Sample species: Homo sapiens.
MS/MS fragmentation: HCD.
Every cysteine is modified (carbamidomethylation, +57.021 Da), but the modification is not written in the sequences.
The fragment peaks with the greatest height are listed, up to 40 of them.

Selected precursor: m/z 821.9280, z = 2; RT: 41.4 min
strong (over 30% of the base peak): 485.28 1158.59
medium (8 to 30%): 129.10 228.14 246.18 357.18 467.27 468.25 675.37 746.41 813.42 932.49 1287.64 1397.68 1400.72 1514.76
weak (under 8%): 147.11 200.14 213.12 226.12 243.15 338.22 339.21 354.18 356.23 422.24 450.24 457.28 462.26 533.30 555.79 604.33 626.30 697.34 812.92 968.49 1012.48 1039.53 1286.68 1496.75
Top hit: KNLEPEWAAAASEVK (high, 99%)
Precursor mass error: +3.2 ppm
Intensity explained: 91%
Backbone bonds with an ion: 12 of 14
Source protein: Protein disulfide-isomerase A6 (PDIA6, Q15084)
Taxon: Homo sapiens
Observed mass: 1641.841 Da
Interpreted peaks:
129.10: y1-H2O
147.11: y1
200.14: internal-NL-CO
226.12: b2-NH3
228.14: internal-NL
243.15: b2
246.18: y2
338.22: b3-H2O
339.21: b3-NH3
356.23: b3
357.18: internal-NLE
457.28: a4
462.26: y4
467.27: b4-H2O
468.25: b4-NH3
485.28: b4
533.30: y5
555.79: b10++
604.33: y6
626.30: b12-NH3++
675.37: y7
746.41: y8
812.92: p-H2O++
813.42: p-NH3++
932.49: y9
968.49: b8
1039.53: b9
1158.59: y11
1287.64: y12
1397.68: b13
1400.72: y13
1496.75: b14
1514.76: y14